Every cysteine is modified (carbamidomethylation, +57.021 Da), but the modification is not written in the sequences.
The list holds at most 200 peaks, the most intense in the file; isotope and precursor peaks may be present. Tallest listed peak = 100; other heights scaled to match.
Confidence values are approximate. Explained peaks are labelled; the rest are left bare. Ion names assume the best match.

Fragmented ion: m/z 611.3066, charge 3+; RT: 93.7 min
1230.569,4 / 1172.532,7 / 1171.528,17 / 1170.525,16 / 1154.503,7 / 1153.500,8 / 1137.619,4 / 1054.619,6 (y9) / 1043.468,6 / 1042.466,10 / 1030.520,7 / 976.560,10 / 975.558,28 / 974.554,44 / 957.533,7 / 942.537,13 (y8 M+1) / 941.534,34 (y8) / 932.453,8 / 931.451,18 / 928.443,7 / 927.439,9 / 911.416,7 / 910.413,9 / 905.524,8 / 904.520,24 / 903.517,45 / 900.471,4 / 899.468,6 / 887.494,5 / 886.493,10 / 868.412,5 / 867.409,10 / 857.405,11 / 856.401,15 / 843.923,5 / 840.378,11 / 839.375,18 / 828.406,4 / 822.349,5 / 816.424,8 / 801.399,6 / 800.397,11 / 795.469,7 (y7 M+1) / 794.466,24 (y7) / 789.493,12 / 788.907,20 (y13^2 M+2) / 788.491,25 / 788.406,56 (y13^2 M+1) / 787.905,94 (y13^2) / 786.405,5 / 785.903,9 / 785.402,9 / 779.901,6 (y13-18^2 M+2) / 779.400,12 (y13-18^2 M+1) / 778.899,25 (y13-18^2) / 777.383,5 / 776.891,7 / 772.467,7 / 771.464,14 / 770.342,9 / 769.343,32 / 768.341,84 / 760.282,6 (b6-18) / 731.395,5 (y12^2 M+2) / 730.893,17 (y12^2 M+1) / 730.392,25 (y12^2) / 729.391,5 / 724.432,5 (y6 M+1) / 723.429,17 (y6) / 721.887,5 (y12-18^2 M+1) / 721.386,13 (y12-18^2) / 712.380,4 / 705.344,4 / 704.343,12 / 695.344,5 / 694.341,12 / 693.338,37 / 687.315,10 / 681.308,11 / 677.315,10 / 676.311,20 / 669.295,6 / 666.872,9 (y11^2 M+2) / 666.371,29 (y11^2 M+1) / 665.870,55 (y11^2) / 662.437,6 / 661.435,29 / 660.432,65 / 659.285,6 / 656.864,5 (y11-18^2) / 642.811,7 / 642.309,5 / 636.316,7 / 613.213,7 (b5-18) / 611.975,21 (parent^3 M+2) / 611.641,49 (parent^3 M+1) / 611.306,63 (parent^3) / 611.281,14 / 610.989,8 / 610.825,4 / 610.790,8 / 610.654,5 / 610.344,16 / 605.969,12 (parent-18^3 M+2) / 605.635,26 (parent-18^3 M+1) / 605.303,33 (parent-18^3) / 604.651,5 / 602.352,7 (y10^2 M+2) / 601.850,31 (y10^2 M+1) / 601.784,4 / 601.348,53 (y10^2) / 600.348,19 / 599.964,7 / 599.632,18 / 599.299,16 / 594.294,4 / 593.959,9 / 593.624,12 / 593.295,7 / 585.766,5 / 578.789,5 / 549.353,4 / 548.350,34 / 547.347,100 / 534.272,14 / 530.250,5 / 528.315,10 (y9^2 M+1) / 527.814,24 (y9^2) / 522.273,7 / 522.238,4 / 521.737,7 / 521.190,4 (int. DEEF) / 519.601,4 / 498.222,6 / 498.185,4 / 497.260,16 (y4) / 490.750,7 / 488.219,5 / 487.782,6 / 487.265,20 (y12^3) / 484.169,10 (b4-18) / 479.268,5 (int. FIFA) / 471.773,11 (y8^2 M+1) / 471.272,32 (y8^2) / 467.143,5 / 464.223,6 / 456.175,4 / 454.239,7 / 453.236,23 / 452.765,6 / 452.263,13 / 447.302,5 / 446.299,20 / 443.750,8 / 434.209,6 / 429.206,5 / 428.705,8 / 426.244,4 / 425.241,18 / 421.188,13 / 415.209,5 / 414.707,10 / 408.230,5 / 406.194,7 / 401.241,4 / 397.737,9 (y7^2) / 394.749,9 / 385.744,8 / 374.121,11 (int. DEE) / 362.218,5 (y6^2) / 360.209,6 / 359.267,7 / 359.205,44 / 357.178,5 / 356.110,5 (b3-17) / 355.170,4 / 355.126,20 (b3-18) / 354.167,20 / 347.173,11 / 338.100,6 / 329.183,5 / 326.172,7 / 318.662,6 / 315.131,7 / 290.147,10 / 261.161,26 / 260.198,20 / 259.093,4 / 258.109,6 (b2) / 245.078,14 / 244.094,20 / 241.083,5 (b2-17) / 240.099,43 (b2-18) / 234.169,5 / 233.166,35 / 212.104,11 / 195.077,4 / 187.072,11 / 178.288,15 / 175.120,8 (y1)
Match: EQDEEFIFALLNHAR
Probability correct: 99%
Modifications: none
Theoretical neutral mass: 1830.8901 Da
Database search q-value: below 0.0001
From protein: Oxygen-independent coproporphyrinogen III oxidase (hemN, P32131)
Position in protein: 185-199
Species: Escherichia coli
Precursor neutral mass: 1830.898 Da
Further peaks fit a co-eluting peptide: FLFNNGYADQITSVLK, 3+, precursor 610.65. Ions: y2 260.198, b2 261.161, y3 359.267, b3 408.230, y4 446.299, b4 522.273, y5 547.347, b5 636.316, y6 660.432, b6 693.338, y7 788.491, b7 856.401, y8 903.517, b8 927.439, y9 974.554, b9 1042.466, y10 1137.619, b10 1170.525

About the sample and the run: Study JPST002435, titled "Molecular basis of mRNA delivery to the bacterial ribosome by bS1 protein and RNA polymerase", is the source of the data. Source species: Escherichia coli. Conditions of this sample: fraction: peptide SEC fraction 10. For digestion, trypsin was used. Instrument: Orbitrap Fusion Lumos; fragmentation: HCD.